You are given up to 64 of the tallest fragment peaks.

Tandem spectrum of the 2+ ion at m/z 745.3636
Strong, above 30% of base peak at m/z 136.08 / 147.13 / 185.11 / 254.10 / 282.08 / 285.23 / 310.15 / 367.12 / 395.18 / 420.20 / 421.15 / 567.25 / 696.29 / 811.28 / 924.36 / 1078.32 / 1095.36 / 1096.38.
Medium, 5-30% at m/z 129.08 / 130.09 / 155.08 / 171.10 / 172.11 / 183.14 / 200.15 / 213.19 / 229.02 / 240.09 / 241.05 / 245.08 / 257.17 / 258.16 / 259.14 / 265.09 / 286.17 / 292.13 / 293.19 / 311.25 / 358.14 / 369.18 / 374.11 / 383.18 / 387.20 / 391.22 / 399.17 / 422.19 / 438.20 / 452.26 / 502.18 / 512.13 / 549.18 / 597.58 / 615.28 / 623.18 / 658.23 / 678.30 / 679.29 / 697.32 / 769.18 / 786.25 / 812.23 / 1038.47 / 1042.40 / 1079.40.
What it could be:
1) [Ammonia-loss]-QAVIGNLDEEQYK (prob. 99%)
Formula: C65H100N16O24 | Mass error: +2.0 ppm | Protein: Uncharacterized protein KIAA0513 (Kiaa0513, Q8R0A7) | Organism: Mus musculus | Residues whose order the peaks leave open: Q1-A2
Fragment matches: 1095.36 = y_9, 811.28 = y_6, 310.15 = y_2, 136.08 = imm. Y, 1096.38 = y_9 isotope, 567.25 = y_4, 421.15 = y_3-NH3, 147.13 = y_1, 696.29 = y_5, 924.36 = y_7, 395.18 = b_4, 282.08 = b_3, 254.10 = a_3, 420.20 = y_3-H2O, 130.09 = y_1-NH3, 438.20 = y_3, 129.08 = y_1-H2O, 679.29 = b_7, 452.26 = b_5, 812.23 = y_6 isotope, 549.18 = b_6-NH3 or y_4-H2O, 422.19 = y_3-NH3 isotope, 183.14 = b_2, 697.32 = y_5 isotope, 265.09 = b_3-NH3, 292.13 = y_2-H2O, 678.30 = y_5-H2O, 1038.47 = y_8, 155.08 = a_2

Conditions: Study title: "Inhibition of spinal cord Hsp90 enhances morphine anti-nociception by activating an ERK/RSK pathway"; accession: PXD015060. Organism: Mus musculus. Sample details: material: spinal cord lysate; extract: SDS-PAGE gel slice, in-gel trypsin digest. The instrument in this experiment was Orbitrap Fusion Lumos. Fragments were measured at unit resolution, so match them within 0.5 m/z.